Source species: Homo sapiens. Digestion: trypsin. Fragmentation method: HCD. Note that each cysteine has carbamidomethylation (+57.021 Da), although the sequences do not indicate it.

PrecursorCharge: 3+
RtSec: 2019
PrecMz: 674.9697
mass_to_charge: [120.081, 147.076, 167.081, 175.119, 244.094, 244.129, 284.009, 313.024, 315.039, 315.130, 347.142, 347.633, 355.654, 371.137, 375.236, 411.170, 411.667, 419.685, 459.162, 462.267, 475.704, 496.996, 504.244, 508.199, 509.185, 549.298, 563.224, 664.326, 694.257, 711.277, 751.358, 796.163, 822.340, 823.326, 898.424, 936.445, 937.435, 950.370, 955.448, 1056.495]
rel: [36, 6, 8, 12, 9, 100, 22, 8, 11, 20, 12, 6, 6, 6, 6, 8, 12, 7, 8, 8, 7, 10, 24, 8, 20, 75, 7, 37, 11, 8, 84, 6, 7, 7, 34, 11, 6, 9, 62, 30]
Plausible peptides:
  QMEHANQQTGFSDSSSLR: confident, 99%
Formula: C81H127N27O32S | Precursor mass error: +0.6 ppm | Explained intensity: 62% | Protein: G protein pathway suppressor 2 (GPS2, Q13227) | Protein positions: 255-272 | Taxon: Homo sapiens | Measured neutral mass: 2021.887 Da | Order not shown by the fragments: Q1-Q8, S16-L17
Annotation: y7 at 751.358, y5 at 549.298, y9 at 955.448, y6 at 664.326, imm(F) at 120.081, y8 at 898.424, y10 at 1056.495, b4-17 at 509.185, b6-18^2+ at 347.142, b7-17^2+ at 411.667, y1 at 175.119, b6-17 at 694.257, b8-17 at 950.370, b4-18 at 508.199, y4 at 462.267, b7-18^2+ at 411.170, y9-18 at 937.435, b6-17^2+ at 347.633, b3-18 at 371.137, y3 at 375.236